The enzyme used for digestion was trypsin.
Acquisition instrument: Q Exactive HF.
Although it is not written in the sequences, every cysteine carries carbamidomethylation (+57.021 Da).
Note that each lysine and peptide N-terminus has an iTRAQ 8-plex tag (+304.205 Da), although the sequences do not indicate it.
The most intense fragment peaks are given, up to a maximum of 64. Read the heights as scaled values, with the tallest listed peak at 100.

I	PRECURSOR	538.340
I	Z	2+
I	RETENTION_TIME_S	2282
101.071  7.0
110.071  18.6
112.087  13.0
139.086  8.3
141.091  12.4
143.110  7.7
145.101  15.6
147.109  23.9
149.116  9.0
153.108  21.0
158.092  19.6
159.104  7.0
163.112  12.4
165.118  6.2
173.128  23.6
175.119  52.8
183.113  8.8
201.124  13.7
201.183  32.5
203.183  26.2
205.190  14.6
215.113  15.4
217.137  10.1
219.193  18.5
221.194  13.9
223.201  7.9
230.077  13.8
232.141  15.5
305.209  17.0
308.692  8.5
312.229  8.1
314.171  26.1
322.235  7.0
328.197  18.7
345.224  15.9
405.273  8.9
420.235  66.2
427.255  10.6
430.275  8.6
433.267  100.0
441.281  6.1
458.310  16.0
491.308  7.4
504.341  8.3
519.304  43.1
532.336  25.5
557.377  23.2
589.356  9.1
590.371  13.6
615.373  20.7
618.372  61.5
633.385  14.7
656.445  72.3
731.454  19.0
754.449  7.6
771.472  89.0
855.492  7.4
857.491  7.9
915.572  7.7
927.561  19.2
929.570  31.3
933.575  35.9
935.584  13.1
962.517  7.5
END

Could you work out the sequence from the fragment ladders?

The precursor's neutral mass is 1074.665 Da, given m/z 538.340 and charge 2+.

y ladder (C-terminus first), start = water + proton (19.018):
y1 175.119: +156.101 = R
y2 232.141: +57.022 = G
y3 345.224: +113.083 = L/I
y4 458.310: +113.086 = L/I
y5 557.377: +99.067 = V
y6 656.445: +99.068 = V
Remaining mass between the last y ion and MH+: 419.23 = D with the terminal +304.21

The b series is read from the N-terminus and starts from a proton (1.007):
b1 420.235: +419.228 = D with the terminal +304.21
b2 519.304: +99.069 = V
b3 618.372: +99.068 = V
b4 731.454: +113.082 = L/I
(MH+ - H2O) less the final b ion: 326.21 = an open gap

Calculated mass 1074.670 Da; matched peptide DVVILGR. These steps cannot tell L from I.

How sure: 99%
Ions assigned: 656.445 is y_6; 420.235 is b_1; 618.372 is b_3; 175.119 is y_1; 519.304 is b_2; 557.377 is y_5; 158.092 is y_1-NH3; 731.454 is b_4; 328.197 is y_3-NH3; 458.310 is y_4; 345.224 is y_3; 232.141 is y_2; 215.113 is y_2-NH3; 590.371 is a_3; 112.087 is Imm-R-NH3; 312.229 is int(VVI); 491.308 is a_2; 441.281 is y_4-NH3